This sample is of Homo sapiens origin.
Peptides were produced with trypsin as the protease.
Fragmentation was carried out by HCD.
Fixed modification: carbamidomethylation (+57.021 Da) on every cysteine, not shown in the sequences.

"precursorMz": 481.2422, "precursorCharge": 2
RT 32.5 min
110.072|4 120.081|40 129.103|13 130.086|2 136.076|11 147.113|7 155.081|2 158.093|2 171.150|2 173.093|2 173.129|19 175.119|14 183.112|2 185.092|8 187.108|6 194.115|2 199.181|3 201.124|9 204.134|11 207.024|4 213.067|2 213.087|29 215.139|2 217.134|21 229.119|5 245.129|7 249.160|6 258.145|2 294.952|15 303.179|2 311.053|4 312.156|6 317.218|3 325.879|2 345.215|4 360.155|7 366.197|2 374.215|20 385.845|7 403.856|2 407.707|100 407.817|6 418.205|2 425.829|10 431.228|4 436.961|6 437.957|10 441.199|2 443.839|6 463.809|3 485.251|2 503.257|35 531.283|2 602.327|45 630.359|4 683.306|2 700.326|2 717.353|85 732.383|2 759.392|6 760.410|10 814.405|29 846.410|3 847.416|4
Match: FPDVEAQR
Estimated confidence: 99%
Other possibilities: none
Elemental formula: C42H64N12O14; Calculated mass: 960.4665 Da; Error: +3.5 ppm; Explained intensity: 68%; Protein match: tRNA wybutosine-synthesizing protein 4 (LCMT2, O60294); Protein positions: 248-255; Taxon: Homo sapiens; Observed mass: 960.470 Da; Residues the ladder does not order: none
Assignments:
mz,ion
175.12,y1
303.18,y2
374.22,y3
503.26,y4
602.33,y5
717.35,y6
814.41,y7
407.71,y7(2+)
245.13,b2
360.16,b3
158.09,y1-NH3
485.25,y4-H2O
700.33,y6-NH3
217.13,a2
185.09,internal PD-CO
201.12,internal VE-CO
213.09,internal PD
229.12,internal VE
312.16,internal PDV
441.20,internal PDVE
120.08,Imm-F